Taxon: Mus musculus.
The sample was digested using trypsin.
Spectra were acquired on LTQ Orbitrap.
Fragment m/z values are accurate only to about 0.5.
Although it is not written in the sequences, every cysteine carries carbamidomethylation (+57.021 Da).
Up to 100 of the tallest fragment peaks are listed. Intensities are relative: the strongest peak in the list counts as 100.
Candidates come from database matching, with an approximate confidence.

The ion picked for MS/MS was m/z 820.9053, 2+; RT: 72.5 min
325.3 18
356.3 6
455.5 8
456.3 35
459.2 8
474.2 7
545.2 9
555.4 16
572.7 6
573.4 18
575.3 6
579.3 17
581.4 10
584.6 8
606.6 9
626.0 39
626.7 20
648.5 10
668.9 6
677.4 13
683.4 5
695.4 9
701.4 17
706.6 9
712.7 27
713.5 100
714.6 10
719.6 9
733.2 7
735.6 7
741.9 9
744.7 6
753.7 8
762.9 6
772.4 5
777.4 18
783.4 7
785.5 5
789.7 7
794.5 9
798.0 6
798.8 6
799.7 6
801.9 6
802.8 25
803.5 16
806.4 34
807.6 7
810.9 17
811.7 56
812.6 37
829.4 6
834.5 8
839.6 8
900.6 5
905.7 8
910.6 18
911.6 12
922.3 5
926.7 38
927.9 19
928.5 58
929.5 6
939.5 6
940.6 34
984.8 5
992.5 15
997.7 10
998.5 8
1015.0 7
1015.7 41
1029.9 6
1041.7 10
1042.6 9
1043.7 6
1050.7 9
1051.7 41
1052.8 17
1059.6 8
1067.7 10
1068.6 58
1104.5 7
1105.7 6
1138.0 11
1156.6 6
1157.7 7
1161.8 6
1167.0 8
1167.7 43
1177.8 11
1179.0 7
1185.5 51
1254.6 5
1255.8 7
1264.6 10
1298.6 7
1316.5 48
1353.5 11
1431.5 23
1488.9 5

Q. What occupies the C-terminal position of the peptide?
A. Lysine, written K.

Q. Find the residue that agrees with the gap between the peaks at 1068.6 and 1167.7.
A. A residue mass of 99.1, that of valine (V), matches the observed gap of 99.1.

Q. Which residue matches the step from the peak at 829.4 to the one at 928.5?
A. With a residue mass of 99.1, valine (V) matches the gap of 99.1.

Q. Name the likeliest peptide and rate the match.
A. ASEWVQQVSGLMDGK[Label:13C(6)], probability 99%

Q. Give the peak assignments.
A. {"y3+": 325.3, "y4+": 456.3, "b4+": 474.2, "a5+": 545.2, "b5-H2O+": 555.4, "b5+": 573.4, "y11++": 584.6, "y12++": 677.4, "b6-H2O+": 683.4, "y7-H2O+": 695.4, "b6+": 701.4, "y7+": 713.5, "y7+ isotope": 714.6, "y13++": 741.9, "y14++": 785.5, "y8-H2O+": 794.5, "prec-H2O++": 811.7, "b7+": 829.4, "a8+": 900.6, "b8-H2O+": 910.6, "b8+": 928.5, "b8+ isotope": 929.5, "y9+": 940.6, "b9-H2O+": 997.7, "b9+": 1015.7, "y10-H2O+": 1050.7, "y10+": 1068.6, "a11+": 1157.7, "y11+": 1167.7, "b11+": 1185.5, "b12-H2O+": 1298.6, "b12+": 1316.5, "b14+": 1488.9}

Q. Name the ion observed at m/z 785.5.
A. m/z 785.5 is y14++: the last 14 residues (SEWVQQVSGLMDGK), charge 2+.